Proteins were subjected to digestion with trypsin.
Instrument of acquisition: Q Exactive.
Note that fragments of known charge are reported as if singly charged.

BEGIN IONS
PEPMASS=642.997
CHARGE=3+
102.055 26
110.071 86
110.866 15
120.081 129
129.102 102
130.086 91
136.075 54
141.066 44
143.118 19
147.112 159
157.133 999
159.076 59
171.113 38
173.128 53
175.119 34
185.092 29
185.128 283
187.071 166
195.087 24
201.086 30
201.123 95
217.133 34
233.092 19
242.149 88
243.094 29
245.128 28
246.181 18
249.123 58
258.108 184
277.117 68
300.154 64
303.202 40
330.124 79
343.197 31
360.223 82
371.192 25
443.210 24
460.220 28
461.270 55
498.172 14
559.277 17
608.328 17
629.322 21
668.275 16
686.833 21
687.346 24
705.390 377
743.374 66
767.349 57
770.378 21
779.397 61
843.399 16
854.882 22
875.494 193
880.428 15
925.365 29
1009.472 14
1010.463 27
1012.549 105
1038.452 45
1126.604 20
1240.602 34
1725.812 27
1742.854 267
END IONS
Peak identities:
m/z 147.112: y(1)+ +K
m/z 246.181: y(2)+ +V
m/z 303.202: y(3)+ +G
m/z 360.223: y(4)+ +G
m/z 461.270: y(5)+ +T
m/z 705.390: y(7)+ +PF
m/z 875.494: y(9)+ +GL
m/z 1012.549: y(10)+ +H
m/z 1126.604: y(11)+ +N
m/z 629.322: y(12)++ +M
m/z 686.833: y(13)++ +D
m/z 743.374: y(14)++ +L
m/z 1742.854: y(17)+ +GEA
m/z 185.128: b(2)+ +AL
m/z 242.149: b(3)+ +G
m/z 371.192: b(4)+ +E
m/z 129.102: y(1)-H2O+
m/z 130.086: y(1)-NH3+
m/z 343.197: y(4)-NH3+
m/z 1240.602: y(12)-NH3+
m/z 770.378: y(15)-NH3++
m/z 1725.812: y(17)-NH3+
m/z 157.133: a(2)+
m/z 141.066: int. TG-H2O
m/z 143.118: int. LG-CO
m/z 159.076: int. TG
m/z 171.113: int. LG
m/z 187.071: int. GE
m/z 195.087: int. HG
m/z 201.086: int. EA
m/z 217.133: int. PF-CO
m/z 245.128: int. PF
m/z 249.123: int. FT
m/z 258.108: int. GEA
m/z 300.154: int. LGE
m/z 460.220: int. PFTGG
m/z 498.172: int. DMNH
m/z 102.055: imm. E
m/z 110.071: imm. H
m/z 120.081: imm. F
First choice: ALGEALDMNHGLPFTGGVK
P(correct): 99%
Mods: none; Monoisotopic mass: 1925.9669 Da; Bonds covered: 15 of 18; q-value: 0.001; Order not fixed by the main ion series: A1-L2, G11-L12, P13-F14